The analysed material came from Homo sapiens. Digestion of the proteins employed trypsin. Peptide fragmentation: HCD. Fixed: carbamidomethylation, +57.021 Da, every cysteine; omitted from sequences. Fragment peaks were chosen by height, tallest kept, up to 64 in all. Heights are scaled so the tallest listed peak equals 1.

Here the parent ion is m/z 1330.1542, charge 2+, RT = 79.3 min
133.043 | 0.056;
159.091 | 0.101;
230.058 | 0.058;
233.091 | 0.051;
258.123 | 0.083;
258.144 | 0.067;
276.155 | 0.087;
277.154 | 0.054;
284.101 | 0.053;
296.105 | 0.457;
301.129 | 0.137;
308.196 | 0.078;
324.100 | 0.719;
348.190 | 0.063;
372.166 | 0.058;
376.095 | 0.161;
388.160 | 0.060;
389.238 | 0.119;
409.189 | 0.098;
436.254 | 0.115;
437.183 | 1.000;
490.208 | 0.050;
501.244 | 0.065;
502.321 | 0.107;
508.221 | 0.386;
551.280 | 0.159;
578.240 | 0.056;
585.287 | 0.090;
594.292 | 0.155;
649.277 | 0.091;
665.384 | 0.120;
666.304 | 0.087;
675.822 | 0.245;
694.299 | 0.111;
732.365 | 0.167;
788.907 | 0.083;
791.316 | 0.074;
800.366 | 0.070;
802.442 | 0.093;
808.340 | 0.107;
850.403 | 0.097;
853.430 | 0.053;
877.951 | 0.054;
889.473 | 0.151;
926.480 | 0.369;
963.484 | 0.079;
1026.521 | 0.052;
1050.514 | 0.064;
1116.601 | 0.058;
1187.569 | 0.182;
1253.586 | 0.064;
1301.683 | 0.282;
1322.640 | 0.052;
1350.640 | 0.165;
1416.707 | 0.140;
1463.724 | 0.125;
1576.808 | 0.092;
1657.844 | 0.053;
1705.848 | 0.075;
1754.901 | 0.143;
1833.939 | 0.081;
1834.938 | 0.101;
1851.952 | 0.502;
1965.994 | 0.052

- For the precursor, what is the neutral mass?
  The m/z less the proton mass (1.00728), all multiplied by 2, is 2658.294 Da.

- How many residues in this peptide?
  It contains 23 residues.

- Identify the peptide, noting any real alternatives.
  CYLAWNPPLQDGGANISHYIIEK
Confidence: firm
Alternatives: none

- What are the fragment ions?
  b3: 437.183
b2: 324.100
y17: 1851.952
a2: 296.105
b4: 508.221
y17++: 926.480
y12: 1301.683
int. PPLQD: 551.280
y7: 889.473
y16: 1754.901
y13: 1416.707
int. WN: 301.129
y5: 665.384
y3: 389.238
int. PPLQ: 436.254
b5: 694.299
y4: 502.321
b6: 808.340
imm. W: 159.091
y17-NH3: 1834.938
a3: 409.189
y6: 802.442
a5: 666.304
y2: 276.155
int. AW: 258.123
y17-H2O: 1833.939
int. PPL: 308.196
b6-NH3: 791.316
y2-H2O: 258.144
int. ISHY: 501.244
int. YLA: 348.190
int. SHY: 388.160
y9: 1116.601
int. AWN: 372.166
a1: 133.043
int. YL: 277.154
y16++: 877.951
y15: 1657.844
y18: 1965.994
b4-H2O: 490.208

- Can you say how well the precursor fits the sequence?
  The theoretical m/z is 1330.1523, which gives an error of +1.4 ppm.

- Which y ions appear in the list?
  y2, y3, y4, y5, y6, y7, y9, y12, y13, y15, y16, y17 and y18.

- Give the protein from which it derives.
  Titin (TTN, Q8WZ42), residues 25746 to 25768.

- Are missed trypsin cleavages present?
  No missed sites.